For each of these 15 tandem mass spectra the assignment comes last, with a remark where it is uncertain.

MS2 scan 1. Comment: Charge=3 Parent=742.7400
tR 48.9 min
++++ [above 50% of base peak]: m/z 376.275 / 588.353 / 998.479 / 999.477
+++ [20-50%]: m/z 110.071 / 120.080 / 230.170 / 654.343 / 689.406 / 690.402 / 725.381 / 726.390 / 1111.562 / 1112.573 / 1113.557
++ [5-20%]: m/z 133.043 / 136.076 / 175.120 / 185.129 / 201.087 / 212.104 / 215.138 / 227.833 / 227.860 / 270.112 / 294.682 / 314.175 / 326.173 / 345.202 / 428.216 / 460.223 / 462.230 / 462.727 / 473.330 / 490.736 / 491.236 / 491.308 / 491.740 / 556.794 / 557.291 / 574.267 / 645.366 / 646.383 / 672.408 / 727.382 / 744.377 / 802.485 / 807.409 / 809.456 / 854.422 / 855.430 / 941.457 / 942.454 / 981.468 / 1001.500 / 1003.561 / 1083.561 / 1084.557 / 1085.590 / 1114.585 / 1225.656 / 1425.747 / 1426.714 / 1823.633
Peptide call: [TMT6plex]-FGGYAQ[Deamidated]SGLLAEITPDK[TMT6plex] - 99%
Labelled peaks: y3 588.35; y1 376.28; b8 998.48; cleaved tag 230.17; y4 689.41; b4 654.34; b9 1111.56; b5 725.38; imm F 120.08; int(AQ[Deamidated]) 201.09; b6 isotope 855.43; b6 854.42; y2 491.31; int(IT) 215.14; y3++ 294.68; y5 802.49; a9 isotope 1084.56; a9 1083.56; int(LA) 185.13; b7 isotope 942.45; b7 941.46; imm Y 136.08; y4++ 345.20

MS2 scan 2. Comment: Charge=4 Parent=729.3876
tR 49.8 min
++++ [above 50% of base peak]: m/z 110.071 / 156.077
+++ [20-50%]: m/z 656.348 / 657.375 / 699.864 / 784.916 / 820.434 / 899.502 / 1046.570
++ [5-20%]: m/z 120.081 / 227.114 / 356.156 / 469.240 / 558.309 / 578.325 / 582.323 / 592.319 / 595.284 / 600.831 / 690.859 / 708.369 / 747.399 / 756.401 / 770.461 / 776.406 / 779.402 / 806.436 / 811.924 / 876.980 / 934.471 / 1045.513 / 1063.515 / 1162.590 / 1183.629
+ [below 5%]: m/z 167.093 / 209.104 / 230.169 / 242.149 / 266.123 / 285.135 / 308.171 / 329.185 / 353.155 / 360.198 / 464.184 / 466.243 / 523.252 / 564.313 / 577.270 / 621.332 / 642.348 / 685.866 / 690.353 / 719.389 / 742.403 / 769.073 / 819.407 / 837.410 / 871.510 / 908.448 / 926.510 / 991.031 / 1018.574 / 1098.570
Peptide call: [TMT6plex]-AQEVLEFHQSLGALVEGTGHLLEAH - 99%
Labelled peaks: imm H 110.07; y1 156.08; b12++ 784.92; b6 899.50; b13++ 820.43; b7 1046.57; b9++ 656.35; b10++ 699.86; b4 657.38; y2 227.11; b3 558.31; imm F 120.08; b5 770.46; b8++ 592.32; b10-H2O++ 690.86; b14++ 876.98; b11-H2O++ 747.40; y9 934.47; y5 582.32; y7 776.41; y10 1063.52; y4 469.24; b11++ 756.40; b8 1183.63; y11 1162.59; y3 356.16; y10-H2O 1045.51; b13-NH3++ 811.92; int(LGA) 242.15; a7 1018.57; y6 719.39; cleaved tag 230.17; int(FH) 285.14; a6 871.51; b15++ 926.51; int(HQ) 266.12; int(HQSL) 466.24; y2-H2O 209.10; y6++ 360.20; y10-H2O++ 523.25; int(GHL) 308.17; y5-H2O 564.31; int(HQS) 353.16; b16++ 991.03; b19++ 1098.57

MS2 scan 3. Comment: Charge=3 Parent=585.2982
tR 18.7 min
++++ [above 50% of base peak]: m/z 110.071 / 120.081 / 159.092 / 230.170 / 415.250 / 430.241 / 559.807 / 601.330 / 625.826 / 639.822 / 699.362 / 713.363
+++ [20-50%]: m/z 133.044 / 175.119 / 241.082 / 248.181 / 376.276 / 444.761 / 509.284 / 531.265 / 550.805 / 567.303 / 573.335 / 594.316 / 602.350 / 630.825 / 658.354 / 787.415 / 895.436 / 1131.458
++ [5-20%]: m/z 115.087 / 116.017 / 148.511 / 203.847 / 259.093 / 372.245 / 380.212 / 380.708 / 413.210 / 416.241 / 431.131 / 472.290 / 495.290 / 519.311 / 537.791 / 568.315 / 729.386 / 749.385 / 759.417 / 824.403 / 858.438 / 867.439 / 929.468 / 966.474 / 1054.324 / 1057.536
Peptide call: [TMT6plex]-GQWWAAQEHPSAR picked at isotope +1 - 99%
Labelled peaks: imm W 159.09; cleaved tag 230.17; b3 601.33; imm H 110.07; y4 430.24; b2 415.25; y5 567.30; b4 787.42; y1 175.12; a3 573.34; y8 895.44; b5 858.44; y7 824.40; b6 929.47; b7 1057.54; a4 759.42; y4-NH3 413.21; y9 966.47

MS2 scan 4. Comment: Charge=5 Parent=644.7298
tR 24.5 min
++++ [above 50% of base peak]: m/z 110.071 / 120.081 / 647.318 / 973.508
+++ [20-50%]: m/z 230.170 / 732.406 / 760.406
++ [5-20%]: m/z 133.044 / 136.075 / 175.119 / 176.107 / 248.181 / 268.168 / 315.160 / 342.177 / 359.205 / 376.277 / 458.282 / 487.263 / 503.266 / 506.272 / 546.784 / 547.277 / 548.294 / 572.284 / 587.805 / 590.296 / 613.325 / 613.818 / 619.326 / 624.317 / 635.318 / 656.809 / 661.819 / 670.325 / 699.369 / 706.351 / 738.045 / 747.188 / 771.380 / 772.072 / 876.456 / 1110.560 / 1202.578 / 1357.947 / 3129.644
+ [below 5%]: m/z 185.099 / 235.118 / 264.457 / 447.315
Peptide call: [TMT6plex]-GSESGIFTN[Deamidated]TK[TMT6plex]ESSSHHPGIAEFPSR picked at isotope +1 - 70%; alternatively [TMT6plex]-GSESGIFTNTK[TMT6plex]ESSSHHPGIAEFPSR picked at isotope +2 - 20%
The extra dalton could be deamidation or an isotope peak.
Labelled peaks under the best match: b5 647.32; y9 973.51; imm H 110.07; imm F 120.08; b6 760.41; cleaved tag 230.17; a6 732.41; y4 506.27; b4 590.30; y8 876.46; b3 503.27; a5 619.33; y1 175.12; y10-H2O++ 546.78; y6 706.35; y3 359.21; y19+++ 771.38; y3-NH3 342.18; y17+++ 699.37; y11++ 624.32; y9++ 487.26; y5 635.32; y10 1110.56; y10-NH3++ 547.28; int(PGI) 268.17; b4-H2O 572.28; int(HP) 235.12

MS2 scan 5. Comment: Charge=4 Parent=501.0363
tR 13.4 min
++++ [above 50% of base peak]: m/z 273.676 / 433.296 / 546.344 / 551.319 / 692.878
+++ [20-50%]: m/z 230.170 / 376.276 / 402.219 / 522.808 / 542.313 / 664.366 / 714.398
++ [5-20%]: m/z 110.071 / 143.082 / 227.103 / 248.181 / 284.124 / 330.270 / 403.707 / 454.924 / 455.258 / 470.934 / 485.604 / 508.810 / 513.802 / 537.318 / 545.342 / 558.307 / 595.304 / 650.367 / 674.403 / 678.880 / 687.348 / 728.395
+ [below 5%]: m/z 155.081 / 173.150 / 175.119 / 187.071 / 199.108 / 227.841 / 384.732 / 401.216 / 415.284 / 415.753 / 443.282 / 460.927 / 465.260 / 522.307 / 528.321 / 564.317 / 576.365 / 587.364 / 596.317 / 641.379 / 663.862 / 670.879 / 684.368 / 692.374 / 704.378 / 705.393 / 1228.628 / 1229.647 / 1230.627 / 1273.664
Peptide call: [TMT6plex]-GDVGEK[TMT6plex]GPEGAP[Oxidation]GK[TMT6plex] - 90%
Labelled peaks: y3 546.34; y3++ 273.68; b7++ 551.32; y2 433.30; b10++ 692.88; cleaved tag 230.17; b6++ 522.81; y1 376.28; b9++ 664.37; b2 402.22; b7-H2O++ 542.31; b4 558.31; b5 687.35; int(GPE) 284.12; b11++ 728.40; int(PE) 227.10; y5 674.40; b6-H2O++ 513.80; int(EK[TMT6plex]GP) 641.38; int(PE-CO) 199.11; int(GE) 187.07; int(GP) 155.08; y2-H2O 415.28; b10-NH3++ 684.37

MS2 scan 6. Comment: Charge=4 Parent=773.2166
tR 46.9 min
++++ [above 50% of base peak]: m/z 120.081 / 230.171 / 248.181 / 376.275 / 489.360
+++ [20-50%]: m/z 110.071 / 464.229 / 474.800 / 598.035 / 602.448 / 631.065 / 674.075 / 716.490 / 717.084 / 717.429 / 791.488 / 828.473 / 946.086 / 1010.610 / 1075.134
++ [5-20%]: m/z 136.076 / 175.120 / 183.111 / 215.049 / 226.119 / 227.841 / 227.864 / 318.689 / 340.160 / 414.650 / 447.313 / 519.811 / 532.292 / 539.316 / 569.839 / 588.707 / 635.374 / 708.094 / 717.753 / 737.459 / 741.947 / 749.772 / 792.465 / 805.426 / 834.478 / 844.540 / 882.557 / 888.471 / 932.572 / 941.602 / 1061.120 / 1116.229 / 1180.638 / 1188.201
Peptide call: [TMT6plex]-K[TMT6plex]VFDEFK[TMT6plex]PLVEEPQNLIK[TMT6plex] - 99%
Labelled peaks: y1 376.28; y2 489.36; cleaved tag 230.17; imm F 120.08; b12++ 1075.13; y4 716.49; b12+++ 717.08; b11+++ 674.08; b9+++ 598.04; b4++ 474.80; b7++ 791.49; y3 602.45; b10++ 946.09; b11++ 1010.61; b10+++ 631.07; int(PQ) 226.12; y6 941.60; y5 844.54; int(PQN) 340.16; b5++ 539.32

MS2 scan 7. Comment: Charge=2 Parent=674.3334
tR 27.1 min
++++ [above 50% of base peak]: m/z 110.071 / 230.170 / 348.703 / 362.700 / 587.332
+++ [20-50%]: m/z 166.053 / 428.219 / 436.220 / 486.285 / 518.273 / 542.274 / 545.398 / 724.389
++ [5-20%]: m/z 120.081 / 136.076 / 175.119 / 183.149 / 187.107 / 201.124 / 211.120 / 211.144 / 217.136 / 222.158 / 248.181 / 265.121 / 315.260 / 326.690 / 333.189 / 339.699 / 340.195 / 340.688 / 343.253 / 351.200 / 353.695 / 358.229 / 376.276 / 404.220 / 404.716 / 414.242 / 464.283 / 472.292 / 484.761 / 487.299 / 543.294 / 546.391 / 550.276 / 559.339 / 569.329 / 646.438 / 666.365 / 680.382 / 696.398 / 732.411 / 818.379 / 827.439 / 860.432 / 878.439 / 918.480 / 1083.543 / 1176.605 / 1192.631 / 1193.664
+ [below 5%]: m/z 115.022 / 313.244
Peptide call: [TMT6plex]-QQTHMLDVM[Oxidation] - 99%
Labelled peaks: b4++ 362.70; imm H 110.07; cleaved tag 230.17; b3 587.33; b7++ 542.27; b4 724.39; b5++ 428.22; b2 486.29; y1 166.05; b4-H2O++ 353.70; a4 696.40; a3 559.34; b1 358.23; y2-CH4SO 201.12; y2 265.12; b7 1083.54; b6++ 484.76

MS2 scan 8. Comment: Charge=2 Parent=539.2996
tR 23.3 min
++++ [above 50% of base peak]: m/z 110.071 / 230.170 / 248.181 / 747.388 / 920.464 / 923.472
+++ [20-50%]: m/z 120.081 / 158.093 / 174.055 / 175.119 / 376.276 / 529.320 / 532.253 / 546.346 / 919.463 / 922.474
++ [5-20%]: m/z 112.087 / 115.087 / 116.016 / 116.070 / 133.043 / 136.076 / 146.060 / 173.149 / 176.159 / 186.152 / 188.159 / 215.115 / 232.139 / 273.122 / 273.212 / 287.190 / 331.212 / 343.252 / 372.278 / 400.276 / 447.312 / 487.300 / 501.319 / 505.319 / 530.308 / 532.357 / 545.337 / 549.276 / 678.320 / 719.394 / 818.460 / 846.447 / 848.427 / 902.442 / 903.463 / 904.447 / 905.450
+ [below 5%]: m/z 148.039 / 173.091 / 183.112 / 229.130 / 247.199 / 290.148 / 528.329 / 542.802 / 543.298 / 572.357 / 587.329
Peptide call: [TMT6plex]-GLEW[Dioxidation]VGR - 90%
Labelled peaks: cleaved tag 230.17; b4 747.39; y4-NH3 532.25; y1 175.12; y1-NH3 158.09; b3 529.32; a4 719.39; imm R-NH3 112.09; b6 903.46; y2-NH3 215.12; b2 400.28; y4 549.28; a5 818.46; b1 287.19; b5 846.45; y3 331.21; y5 678.32; a2 372.28; y2 232.14; a3 501.32

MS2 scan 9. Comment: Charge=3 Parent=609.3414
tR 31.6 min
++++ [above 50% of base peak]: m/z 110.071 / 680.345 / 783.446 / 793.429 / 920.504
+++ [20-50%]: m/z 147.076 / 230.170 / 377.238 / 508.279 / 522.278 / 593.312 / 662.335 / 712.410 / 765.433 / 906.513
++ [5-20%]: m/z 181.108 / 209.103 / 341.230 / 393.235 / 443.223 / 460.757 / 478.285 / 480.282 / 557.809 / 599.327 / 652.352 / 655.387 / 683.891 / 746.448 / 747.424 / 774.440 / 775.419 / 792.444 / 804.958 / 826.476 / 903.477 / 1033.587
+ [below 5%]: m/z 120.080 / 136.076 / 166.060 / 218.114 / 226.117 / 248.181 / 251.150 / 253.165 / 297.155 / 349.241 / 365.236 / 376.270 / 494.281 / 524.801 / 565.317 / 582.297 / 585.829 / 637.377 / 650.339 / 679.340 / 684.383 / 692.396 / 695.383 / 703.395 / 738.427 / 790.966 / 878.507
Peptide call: [TMT6plex]-YEASLIHALRPAGAQ - 99%
Labelled peaks: b4 680.35; imm H 110.07; y8 783.45; b5 793.43; y9 920.50; y7 712.41; b6 906.51; b3 593.31; b4-H2O 662.34; b2 522.28; cleaved tag 230.17; a5 765.43; y1 147.08; b5-H2O 775.42; y9++ 460.76; y5 443.22; a4 652.35; int(HA) 209.10; y10 1033.59; b10-NH3++ 683.89; y9-NH3 903.48; b1 393.24; y6 599.33; int(HALR) 478.29; b13++ 804.96; b8++ 557.81; int(ALR) 341.23; int(HA-CO) 181.11; y6-NH3 582.30; int(PAGA) 297.16; b10++ 692.40; int(PAG) 226.12; a2 494.28; y2 218.11; a1 365.24; int(IH) 251.15; y7-NH3 695.38; imm Y 136.08; a3 565.32

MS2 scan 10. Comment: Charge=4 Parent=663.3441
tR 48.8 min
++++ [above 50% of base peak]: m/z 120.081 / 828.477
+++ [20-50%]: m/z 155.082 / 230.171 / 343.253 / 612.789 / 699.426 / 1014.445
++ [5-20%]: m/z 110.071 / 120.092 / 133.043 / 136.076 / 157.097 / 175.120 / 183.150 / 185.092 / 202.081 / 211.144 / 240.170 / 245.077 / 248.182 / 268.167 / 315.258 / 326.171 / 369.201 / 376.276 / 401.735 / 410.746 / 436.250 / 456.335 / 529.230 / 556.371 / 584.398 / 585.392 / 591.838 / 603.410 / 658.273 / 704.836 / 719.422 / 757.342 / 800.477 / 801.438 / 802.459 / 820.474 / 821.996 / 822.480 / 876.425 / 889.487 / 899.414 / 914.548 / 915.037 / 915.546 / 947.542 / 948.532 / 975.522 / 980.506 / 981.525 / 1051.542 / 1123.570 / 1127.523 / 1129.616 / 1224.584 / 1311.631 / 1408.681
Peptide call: [TMT6plex]-LLQDEFPGIPSPLDAAVEC[Carbamidomethyl]H[Carbamidomethyl]R - 90%
Labelled peaks: imm F 120.08; b5 828.48; b4 699.43; int(PG) 155.08; y10++ 612.79; cleaved tag 230.17; y8 1014.45; b1 343.25; y7 899.41; b2 456.34; b6 975.52; b3 584.40; y10 1224.58; y12++ 704.84; int(PS-CO) 157.10; int(IP-CO) 183.15; y5 757.34; a5 800.48; imm C(cam) 133.04; int(PLD) 326.17; a6 947.54; y12 1408.68; y4 658.27; b8 1129.62; imm H 110.07; int(PS) 185.09; a1 315.26; y3 529.23; y9 1127.52; int(PGI) 268.17; y1 175.12; y2 369.20; y11 1311.63; int(IP) 211.14; int(DE) 245.08

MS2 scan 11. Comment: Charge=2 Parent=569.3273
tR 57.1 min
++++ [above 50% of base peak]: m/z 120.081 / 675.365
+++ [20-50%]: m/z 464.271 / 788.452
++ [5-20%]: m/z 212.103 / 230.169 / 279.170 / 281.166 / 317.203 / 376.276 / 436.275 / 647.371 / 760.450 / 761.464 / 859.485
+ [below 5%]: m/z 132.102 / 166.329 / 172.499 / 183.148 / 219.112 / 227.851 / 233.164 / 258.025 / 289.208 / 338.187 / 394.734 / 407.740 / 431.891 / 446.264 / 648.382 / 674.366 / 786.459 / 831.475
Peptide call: [TMT6plex]-SFPNLAFI - 99%
Labelled peaks: b4 675.37; imm F 120.08; b2 464.27; b5 788.45; a5 760.45; y2 279.17; cleaved tag 230.17; a4 647.37; int(PN) 212.10; b6 859.49; a2 436.28; b1 317.20; b2-H2O 446.26; y1 132.10; int(AF) 219.11; a1 289.21

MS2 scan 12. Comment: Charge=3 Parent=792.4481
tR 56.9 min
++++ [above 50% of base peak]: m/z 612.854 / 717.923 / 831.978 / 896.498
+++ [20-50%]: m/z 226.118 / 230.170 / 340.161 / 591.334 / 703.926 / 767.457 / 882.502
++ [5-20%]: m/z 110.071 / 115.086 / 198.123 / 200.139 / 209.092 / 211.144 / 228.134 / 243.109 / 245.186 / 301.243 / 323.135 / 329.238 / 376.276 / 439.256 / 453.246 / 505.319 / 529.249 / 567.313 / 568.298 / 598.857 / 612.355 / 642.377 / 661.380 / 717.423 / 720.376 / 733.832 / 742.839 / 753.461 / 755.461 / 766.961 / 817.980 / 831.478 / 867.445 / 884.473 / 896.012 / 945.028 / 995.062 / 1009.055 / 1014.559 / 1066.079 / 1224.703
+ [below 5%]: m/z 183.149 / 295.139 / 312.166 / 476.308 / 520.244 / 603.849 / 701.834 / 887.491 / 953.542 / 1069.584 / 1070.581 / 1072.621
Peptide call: [TMT6plex]-VFDEFK[TMT6plex]PLVEEPQNLI - 99%
Labelled peaks: b11++ 896.50; b6++ 612.85; b10++ 831.98; b8++ 717.92; b9++ 767.46; cleaved tag 230.17; int(PQ) 226.12; b3 591.33; int(PQN) 340.16; b1 329.24; int(NL-CO) 200.14; b4 720.38; b13++ 1009.06; b6 1224.70; b7++ 661.38; b5 867.45; int(PQNL) 453.25; int(QN) 243.11; b12++ 945.03; int(NL) 228.13; a1 301.24; y5-NH3 567.31; int(PL) 211.14; y2 245.19; b14++ 1066.08; int(PLVEE) 568.30; int(PQ-CO) 198.12; int(PLVE) 439.26; int(PL-CO) 183.15; b2 476.31; b11-H2O++ 887.49; b6-H2O++ 603.85

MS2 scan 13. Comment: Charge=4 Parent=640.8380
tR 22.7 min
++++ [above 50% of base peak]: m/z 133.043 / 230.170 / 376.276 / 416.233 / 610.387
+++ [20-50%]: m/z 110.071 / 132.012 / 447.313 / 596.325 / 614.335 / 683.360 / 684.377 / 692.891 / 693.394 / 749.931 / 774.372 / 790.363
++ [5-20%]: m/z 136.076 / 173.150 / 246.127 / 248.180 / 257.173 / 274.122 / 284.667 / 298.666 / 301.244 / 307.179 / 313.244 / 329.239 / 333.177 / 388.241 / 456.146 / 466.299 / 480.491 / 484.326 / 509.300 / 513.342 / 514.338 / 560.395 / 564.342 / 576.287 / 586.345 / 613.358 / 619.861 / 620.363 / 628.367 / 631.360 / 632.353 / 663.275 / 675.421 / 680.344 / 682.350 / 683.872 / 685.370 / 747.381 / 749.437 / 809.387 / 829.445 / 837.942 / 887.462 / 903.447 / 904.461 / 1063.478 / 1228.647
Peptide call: no confident match

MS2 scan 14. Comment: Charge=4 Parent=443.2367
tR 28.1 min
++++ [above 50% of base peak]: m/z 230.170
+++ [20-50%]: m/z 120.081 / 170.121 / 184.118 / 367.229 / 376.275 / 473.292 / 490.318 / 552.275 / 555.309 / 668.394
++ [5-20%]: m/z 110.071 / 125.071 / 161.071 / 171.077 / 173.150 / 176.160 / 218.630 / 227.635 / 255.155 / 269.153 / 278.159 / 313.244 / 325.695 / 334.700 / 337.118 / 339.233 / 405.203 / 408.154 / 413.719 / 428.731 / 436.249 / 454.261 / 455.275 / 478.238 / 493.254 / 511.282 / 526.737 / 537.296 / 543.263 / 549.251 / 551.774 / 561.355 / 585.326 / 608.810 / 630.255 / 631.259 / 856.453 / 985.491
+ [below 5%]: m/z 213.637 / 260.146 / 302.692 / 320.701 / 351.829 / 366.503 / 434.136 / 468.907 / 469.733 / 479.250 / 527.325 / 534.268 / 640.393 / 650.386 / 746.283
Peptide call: [TMT6plex]-HSTIFENLANK[TMT6plex] with a calcium ion in place of two protons (+37.947 Da); the site is not settled - 90%
Labelled peaks: cleaved tag 230.17; b1 367.23; y2 490.32; y2-NH3 473.29; b3 555.31; y1 376.28; imm F 120.08; b1++ 184.12; b4 668.39; b3-H2O 537.30; y7++ 551.77; b3-H2O++ 269.15; b2 454.26; y3 561.36; a1 339.23; b2-H2O++ 218.63; y6++ 478.24; b4-H2O++ 325.70; b2++ 227.64; b4++ 334.70; b3++ 278.16; b2-H2O 436.25; imm H 110.07; y7-NH3++ 543.26; b4-H2O 650.39; a4 640.39

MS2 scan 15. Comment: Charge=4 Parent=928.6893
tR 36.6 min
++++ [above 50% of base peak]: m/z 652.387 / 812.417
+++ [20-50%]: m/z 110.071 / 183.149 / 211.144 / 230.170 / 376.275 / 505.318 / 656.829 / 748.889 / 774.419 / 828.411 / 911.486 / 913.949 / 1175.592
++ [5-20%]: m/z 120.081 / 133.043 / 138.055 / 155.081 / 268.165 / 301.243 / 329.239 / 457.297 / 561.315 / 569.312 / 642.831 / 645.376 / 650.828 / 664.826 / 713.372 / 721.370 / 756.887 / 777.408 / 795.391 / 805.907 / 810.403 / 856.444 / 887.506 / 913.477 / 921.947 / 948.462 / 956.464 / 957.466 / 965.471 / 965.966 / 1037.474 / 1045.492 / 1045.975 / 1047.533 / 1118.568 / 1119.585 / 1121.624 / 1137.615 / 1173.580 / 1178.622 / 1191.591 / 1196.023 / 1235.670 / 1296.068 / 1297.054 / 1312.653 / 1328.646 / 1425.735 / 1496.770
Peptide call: unidentified

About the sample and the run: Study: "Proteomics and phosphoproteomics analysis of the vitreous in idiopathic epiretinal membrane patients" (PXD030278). In terms of species, the sample is from Homo sapiens. Cleavage enzyme: trypsin. Instrument used: Orbitrap Exploris 480. Fragmentation used: HCD.